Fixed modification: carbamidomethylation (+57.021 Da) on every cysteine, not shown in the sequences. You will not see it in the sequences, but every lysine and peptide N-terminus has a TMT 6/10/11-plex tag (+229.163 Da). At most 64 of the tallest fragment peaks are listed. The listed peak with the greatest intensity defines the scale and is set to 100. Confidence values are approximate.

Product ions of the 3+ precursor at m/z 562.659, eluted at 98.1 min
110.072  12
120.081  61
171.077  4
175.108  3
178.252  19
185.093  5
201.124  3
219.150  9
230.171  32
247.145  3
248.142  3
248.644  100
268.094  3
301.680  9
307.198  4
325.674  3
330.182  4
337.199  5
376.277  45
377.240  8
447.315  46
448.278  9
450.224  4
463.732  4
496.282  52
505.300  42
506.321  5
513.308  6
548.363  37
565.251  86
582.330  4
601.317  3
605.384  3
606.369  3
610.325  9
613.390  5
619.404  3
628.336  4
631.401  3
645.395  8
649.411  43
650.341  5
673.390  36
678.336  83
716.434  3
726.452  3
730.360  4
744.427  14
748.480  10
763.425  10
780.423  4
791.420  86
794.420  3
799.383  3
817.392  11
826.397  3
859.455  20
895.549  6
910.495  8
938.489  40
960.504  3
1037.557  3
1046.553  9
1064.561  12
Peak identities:
y1+	376.277
y2+	447.315
y3+	548.363
y4+	649.411
y5+	748.480
y6+	895.549
y6++	448.278
b2+	450.224
b3+	565.251
b4+	678.336
b5+	791.420
b6+	938.489
b7+	1037.557
y4-H2O+	631.401
a4+	650.341
a5+	763.425
a6+	910.495
int VT	201.124
int FV-CO	219.150
int FV	247.145
imm F	120.081
cleaved tag	230.171
Candidate sequences:
  GM[+31.9898]DIIFVTTAK (90%)
Calculated monoisotopic mass: 1684.9475 Da | Protein match: Large ribosomal subunit protein uL5 (rplE, B8G1X8) | Location: 151-161 | Neutral mass: 1684.955 Da | Residues the ladder does not order: G1-M2

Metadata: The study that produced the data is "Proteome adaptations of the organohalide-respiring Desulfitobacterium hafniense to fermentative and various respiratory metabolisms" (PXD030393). Organism(s): Desulfitobacterium hafniense DCB-2. Experimental condition: strain: DCB-2; material: cells; extract: OFF-Gel peptide fraction; fraction: 05. Cleavage enzyme: trypsin. How were the spectra acquired? On Orbitrap Fusion Lumos, using HCD.